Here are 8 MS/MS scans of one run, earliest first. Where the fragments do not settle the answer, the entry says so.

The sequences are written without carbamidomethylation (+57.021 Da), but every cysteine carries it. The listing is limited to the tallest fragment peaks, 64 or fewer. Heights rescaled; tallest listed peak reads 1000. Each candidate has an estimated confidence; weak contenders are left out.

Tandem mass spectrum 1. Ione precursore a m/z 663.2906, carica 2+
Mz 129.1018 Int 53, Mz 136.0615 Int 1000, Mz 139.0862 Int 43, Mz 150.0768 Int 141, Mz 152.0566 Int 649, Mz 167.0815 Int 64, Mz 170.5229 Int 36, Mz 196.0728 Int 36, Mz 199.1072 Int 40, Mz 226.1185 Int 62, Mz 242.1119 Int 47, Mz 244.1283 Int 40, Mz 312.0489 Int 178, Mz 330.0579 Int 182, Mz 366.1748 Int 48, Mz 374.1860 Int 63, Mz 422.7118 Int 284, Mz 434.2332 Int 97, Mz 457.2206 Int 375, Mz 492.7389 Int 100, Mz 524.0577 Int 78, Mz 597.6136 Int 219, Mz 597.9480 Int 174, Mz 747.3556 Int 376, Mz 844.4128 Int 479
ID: AATAS(+79.97)PPTDGTTR
Assignment confidence: 90%
Lower-ranked matches: nothing close
Bonds covered: 4 of 12
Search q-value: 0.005
Protein's organism: Homo sapiens
Termini: one end was not made by the enzyme
Order not shown by the fragments: A1-T3, A4-S5, P7-D9, G10-R13
Labelled peaks: 844.4128 y8, 747.3556 y7, 457.2206 y9-H3PO4^2, 422.7118 y8^2, 492.7389 y10-H3PO4^2, 434.2332 y4, 374.1860 y7^2, 226.1185 b3-H2O, 244.1283 b3

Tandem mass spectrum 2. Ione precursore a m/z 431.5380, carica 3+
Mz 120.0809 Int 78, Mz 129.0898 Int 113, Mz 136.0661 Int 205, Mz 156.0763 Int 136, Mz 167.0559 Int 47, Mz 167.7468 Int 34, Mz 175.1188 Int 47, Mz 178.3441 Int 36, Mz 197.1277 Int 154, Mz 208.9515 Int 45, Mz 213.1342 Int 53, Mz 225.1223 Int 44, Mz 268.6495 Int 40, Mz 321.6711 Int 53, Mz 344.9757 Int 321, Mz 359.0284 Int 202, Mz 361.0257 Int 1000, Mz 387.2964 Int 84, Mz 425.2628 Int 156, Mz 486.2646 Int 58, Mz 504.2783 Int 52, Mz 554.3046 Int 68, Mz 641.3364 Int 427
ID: QLSS(+79.97)GVSEIRH
Assignment confidence: 45%
Lower-ranked matches: QLS(+79.97)SGVSEIRH - 40%
Same sequence; the site is what is uncertain.
Protein's organism: Homo sapiens
Labelled peaks (best match): 641.3364 y5, 425.2628 y3, 156.0763 y1, 554.3046 y4, 486.2646 SEIR internal, 213.1342 y3^2, 225.1223 b2-NH3, 268.6495 y4-H2O^2

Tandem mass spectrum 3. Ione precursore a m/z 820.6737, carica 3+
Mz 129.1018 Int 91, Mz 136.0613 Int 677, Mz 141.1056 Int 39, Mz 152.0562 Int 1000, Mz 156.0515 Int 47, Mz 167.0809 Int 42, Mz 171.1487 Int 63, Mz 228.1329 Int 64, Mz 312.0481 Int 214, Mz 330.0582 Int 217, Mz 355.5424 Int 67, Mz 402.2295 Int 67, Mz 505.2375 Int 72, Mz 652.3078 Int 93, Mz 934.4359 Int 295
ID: LNN(+0.98)GGS(+79.97)DSPCDLKSPNAFSENR
Assignment confidence: 55%
Lower-ranked matches: nothing close
Labelled peaks: 934.4359 y8, 652.3078 y5, 505.2375 y4, 228.1329 b2

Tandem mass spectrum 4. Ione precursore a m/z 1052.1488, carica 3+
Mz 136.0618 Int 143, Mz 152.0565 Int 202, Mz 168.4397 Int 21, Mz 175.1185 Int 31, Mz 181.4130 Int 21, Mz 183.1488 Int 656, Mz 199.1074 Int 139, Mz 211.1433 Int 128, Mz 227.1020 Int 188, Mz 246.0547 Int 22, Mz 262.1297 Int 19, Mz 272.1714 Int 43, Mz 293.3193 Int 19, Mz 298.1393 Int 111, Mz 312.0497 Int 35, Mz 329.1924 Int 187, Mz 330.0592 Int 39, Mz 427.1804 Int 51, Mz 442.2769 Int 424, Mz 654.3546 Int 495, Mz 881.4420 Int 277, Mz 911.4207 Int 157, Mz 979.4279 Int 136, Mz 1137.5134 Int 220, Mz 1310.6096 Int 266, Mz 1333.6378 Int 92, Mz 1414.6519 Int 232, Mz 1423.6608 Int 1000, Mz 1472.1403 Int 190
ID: PIPEAEEAQRPEPVGTSSNADSAS(+79.97)PDLGPR
Assignment confidence: 80%
Lower-ranked matches: PIPEAEEAQRPEPVGTSSNADS(+79.97)ASPDLGPR - 10%
Same sequence; the site is what is uncertain.
Protein's organism: Homo sapiens
Labelled peaks (best match): 1423.6608 y28-H3PO4^2, 183.1488 a2, 654.3546 y6, 442.2769 y4, 881.4420 y9-H3PO4, 1310.6096 y26-H3PO4^2, 227.1020 PE internal, 329.1924 y3, 199.1074 PE-CO internal, 979.4279 y9, 211.1433 b2, 298.1393 PEA internal, 427.1804 PEAE internal, 272.1714 y2, 175.1185 y1

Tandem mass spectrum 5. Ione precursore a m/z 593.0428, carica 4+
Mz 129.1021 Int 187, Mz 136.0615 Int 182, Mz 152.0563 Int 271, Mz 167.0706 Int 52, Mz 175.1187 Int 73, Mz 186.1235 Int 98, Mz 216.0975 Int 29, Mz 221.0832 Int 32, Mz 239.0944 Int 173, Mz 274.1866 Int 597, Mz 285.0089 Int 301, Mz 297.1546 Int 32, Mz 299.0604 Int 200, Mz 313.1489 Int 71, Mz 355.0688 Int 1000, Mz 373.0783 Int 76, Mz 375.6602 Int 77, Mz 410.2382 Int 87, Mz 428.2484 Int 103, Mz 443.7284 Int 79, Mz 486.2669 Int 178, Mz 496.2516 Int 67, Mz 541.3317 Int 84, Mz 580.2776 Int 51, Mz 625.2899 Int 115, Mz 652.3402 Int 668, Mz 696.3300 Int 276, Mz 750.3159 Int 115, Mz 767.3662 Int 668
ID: SSALHEAAPSQLEGKLPS(+79.97)PDVR
Assignment confidence: 90%
Lower-ranked matches: nothing close
Bonds covered: 8 of 21
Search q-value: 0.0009
Protein's organism: Homo sapiens
Termini: one end was not made by the enzyme
Order not shown by the fragments: S1-H5, P9-L16, P17-S18, P19-D20
Labelled peaks: 767.3662 b8, 652.3402 y6-H3PO4, 274.1866 y2, 696.3300 b7, 486.2669 y4, 625.2899 b6, 750.3159 y6, 428.2484 LEGK internal, 186.1235 GK internal, 375.6602 y6^2, 175.1187 y1, 313.1489 b6^2, 496.2516 b5, 580.2776 y10-H2O^2, 216.0975 SQ internal

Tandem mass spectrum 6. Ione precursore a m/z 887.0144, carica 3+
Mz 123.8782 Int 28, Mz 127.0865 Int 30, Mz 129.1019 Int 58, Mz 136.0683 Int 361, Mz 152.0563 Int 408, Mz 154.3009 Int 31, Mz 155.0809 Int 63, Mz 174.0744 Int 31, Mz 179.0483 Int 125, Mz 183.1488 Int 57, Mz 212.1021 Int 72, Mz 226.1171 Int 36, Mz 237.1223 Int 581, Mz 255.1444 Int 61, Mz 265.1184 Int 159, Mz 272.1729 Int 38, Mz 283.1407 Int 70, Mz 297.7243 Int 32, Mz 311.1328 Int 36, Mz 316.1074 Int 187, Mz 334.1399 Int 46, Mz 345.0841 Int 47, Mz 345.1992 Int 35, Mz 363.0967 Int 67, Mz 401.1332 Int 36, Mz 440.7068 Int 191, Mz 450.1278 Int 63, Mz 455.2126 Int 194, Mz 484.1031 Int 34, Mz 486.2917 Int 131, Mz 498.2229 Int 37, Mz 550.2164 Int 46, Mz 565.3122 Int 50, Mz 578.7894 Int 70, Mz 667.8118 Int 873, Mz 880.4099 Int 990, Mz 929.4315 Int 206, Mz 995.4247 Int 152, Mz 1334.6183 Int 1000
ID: TYS(+79.97)DTDSCSDIPLEDPDRPVHC
Assignment confidence: 35%
Lower-ranked matches: TYSDTDSCS(+79.97)DIPLEDPDRPVHC - 20%; TYSDTDS(+79.97)CSDIPLEDPDRPVHC - 15%; TYSDT(+79.97)DSCSDIPLEDPDRPVHC - 15%
Same sequence; the site is what is uncertain.
Protein's organism: Homo sapiens
Labelled peaks (best match): 1334.6183 y11, 880.4099 y7, 667.8118 y11^2, 237.1223 a2, 455.2126 PLED internal, 440.7068 y7^2, 316.1074 y2, 265.1184 b2, 179.0483 y1, 363.0967 DSC internal, 450.1278 DSCS internal, 565.3122 PDRPV internal, 345.0841 DSC-H2O internal, 334.1399 b3-H3PO4, 550.2164 b5-H3PO4, 498.2229 y8^2

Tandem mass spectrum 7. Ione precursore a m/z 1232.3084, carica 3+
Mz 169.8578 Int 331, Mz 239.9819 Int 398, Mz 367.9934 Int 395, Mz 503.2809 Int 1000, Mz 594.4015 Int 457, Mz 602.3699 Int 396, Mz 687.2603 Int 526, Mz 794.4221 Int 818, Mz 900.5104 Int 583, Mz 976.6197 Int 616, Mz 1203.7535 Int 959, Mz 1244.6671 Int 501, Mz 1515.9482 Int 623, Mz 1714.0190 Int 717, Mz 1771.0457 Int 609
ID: RKPVLPALTINPTIAEGPS(+79.97)PTSEGASEANLVDLQK at M+1
Assignment confidence: 35%
Lower-ranked matches: RKPVLPALTINPTIAEGPSPTS(+79.97)EGASEANLVDLQK at M+1 - 10%; RKPVLPALTINPTIAEGPSPTSEGAS(+79.97)EANLVDLQK at M+1 - 5%
Same sequence; the site is what is uncertain.
Labelled peaks (best match): 503.2809 y4, 1203.7535 b11, 976.6197 b9, 900.5104 y8, 1244.6671 y12, 594.4015 b5

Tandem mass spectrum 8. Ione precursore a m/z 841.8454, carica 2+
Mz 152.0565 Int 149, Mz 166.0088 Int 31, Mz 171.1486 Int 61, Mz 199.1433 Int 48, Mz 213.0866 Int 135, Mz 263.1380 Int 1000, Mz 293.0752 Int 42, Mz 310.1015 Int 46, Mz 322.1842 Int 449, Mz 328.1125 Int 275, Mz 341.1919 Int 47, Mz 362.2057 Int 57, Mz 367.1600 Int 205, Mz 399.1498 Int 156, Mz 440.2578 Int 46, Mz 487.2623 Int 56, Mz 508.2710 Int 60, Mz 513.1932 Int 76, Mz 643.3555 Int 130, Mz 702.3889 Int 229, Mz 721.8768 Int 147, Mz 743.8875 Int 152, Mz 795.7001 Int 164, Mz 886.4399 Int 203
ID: DPDANWDS(+79.97)PSRVPF
Assignment confidence: 99%
Lower-ranked matches: nothing close
Bonds covered: 7 of 13
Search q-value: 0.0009
Protein's organism: Homo sapiens
Termini: one end was not made by the enzyme
Order not shown by the fragments: D1-P2, W6-S8, P9-R11, P13-F14
Labelled peaks: 263.1380 y2, 328.1125 b3, 702.3889 y6, 886.4399 y8-H3PO4, 399.1498 b4, 213.0866 b2, 513.1932 b5, 362.2057 y3, 341.1919 PSR internal, 310.1015 b3-H2O, 440.2578 PSRV internal

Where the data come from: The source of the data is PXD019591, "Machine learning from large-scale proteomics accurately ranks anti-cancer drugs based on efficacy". Sample source (organism): Homo sapiens. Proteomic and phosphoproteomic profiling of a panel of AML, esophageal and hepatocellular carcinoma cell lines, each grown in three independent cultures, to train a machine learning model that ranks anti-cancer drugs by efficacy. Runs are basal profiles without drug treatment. Sample conditions: material: cancer cell line. Proteins were proteolysed with trypsin. The peptides were measured on Q Exactive Plus.